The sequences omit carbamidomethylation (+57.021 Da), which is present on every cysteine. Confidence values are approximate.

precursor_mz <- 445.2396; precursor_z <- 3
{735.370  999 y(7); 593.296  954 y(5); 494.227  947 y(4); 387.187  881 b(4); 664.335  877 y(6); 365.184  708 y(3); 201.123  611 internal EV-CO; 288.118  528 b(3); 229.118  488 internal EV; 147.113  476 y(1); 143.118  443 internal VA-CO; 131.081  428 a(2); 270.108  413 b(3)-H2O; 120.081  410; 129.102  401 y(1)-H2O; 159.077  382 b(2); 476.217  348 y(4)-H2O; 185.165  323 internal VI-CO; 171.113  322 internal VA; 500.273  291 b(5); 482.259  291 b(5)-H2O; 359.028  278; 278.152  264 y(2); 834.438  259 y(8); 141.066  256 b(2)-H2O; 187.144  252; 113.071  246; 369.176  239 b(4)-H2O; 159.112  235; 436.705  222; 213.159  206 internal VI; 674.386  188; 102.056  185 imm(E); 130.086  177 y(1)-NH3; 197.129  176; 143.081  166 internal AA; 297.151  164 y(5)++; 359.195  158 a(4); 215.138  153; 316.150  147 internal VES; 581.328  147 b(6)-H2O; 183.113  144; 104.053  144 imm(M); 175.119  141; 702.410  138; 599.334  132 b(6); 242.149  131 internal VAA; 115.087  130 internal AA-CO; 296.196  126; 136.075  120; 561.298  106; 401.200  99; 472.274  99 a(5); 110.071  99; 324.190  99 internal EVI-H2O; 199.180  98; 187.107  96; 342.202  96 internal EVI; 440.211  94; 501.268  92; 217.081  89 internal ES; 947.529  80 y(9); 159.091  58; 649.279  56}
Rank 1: GTEVIVAAVESMK (near certain)
PTMs: none
Error: +0.8 ppm
Matched intensity: 80%
Bond coverage: 11 of 12
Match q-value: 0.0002
Source protein: Mitochondrial enolase superfamily member 1 (PSYICH_LOCUS1405, A0A9P0G2T3)
Neutral mass: 1332.697 Da
Order not shown by the fragments: G1-T2

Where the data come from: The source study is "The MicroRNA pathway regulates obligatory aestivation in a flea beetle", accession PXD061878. Sample from Psylliodes chrysocephalus. The sample: material: whole body, adult females (pool of 4). Protease used: trypsin. Spectra were acquired by HCD fragmentation; the instrument was Q Exactive.